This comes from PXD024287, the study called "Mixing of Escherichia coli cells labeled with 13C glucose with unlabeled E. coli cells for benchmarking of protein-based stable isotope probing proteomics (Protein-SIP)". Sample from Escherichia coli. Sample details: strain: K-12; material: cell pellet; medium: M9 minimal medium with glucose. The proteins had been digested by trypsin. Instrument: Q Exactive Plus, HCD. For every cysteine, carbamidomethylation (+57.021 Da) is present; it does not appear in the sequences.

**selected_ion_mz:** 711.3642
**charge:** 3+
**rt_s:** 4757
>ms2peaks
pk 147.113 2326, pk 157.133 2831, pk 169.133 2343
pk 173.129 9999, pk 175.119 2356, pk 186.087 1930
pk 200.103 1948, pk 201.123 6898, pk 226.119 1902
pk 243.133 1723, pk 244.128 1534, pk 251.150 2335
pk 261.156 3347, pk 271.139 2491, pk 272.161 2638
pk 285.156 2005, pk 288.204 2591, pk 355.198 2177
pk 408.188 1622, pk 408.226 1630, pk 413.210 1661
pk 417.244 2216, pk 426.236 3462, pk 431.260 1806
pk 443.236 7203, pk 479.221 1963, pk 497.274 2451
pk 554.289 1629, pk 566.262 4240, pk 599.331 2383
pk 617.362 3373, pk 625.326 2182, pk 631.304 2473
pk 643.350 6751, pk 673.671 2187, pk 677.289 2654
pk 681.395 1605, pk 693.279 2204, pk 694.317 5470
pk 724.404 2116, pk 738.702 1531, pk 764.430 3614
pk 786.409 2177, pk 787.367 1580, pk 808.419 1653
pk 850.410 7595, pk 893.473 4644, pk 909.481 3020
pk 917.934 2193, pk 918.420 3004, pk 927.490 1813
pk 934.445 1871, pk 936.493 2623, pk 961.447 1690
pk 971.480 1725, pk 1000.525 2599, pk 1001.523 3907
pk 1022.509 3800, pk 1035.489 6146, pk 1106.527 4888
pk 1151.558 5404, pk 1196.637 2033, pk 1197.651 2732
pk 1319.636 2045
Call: SLATAAGAVAGGVAGQGVQSAM[+15.9949]NK
Probability: 0.99
Chemical formula: C87H150N28O32S | Calculated mass: 2131.0692 Da | Mass error: +0.8 ppm | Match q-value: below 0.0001 | Organism: Escherichia coli
Peak identities:
  173.129 a2
  850.410 y8
  201.123 b2
  1035.489 y10
  694.317 y6
  1106.527 y11
  566.262 y5
  426.236 b5-H2O
  261.156 y2
  909.481 b12-H2O
  677.289 y6-NH3
  272.161 b3
  271.139 int(AAGA)
  497.274 b6-H2O
  147.113 y1
  625.326 b8-H2O
  355.198 b4-H2O
  786.409 y8-CH4SO
  724.404 b9-H2O
  1319.636 y14
  285.156 int(QGV)
  200.103 int(AAG)
  186.087 int(GQ)
  927.490 b12
  961.447 y9-NH3
  554.289 b7-H2O
  408.188 y3
  244.128 y2-NH3